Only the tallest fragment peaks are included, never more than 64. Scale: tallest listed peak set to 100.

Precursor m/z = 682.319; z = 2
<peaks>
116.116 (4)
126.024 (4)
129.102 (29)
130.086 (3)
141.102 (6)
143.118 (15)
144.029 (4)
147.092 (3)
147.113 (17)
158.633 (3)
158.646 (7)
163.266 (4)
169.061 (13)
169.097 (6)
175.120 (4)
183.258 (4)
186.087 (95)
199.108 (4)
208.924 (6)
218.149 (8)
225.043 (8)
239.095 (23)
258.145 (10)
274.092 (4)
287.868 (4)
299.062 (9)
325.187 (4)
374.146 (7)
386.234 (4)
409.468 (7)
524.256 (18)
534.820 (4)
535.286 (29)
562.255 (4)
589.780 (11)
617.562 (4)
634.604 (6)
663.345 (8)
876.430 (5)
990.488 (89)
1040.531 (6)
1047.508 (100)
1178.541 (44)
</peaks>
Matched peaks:
y1 +K 147.113
y2 +A 218.149
y5 +GPY 535.286
y6 +Q 663.345
y9 +PTE 990.488
y10 +G 1047.508
y10^2 524.256
y11 +M 1178.541
y11^2 589.780
b2 +GQ 186.087
b4 +MG 374.146
y1-18 129.102
y1-17 130.086
b2-17 169.061
int PT 199.108
Rank 1: GQMGPTEQGPYAK
Certainty: confident
Monoisotopic mass: 1362.6238 Da
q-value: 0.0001
Protein: Chloride channel CLIC-like protein 1 (CLCC1, Q96S66)
Protein's organism: Homo sapiens
Stretches of unproven order: G1-Q2, P5-E7, G9-Y11

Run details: The sample was taken from Homo sapiens. The sample: strain: HCT116; material: cells; treatment: DSP crosslinking; extract: immunoprecipitation, on-bead tryptic digest. Digest: trypsin. The mass spectrometer was Q Exactive Plus. Peaks come from MaxQuant's processed lists, in which most multiply charged fragments are given as 1+.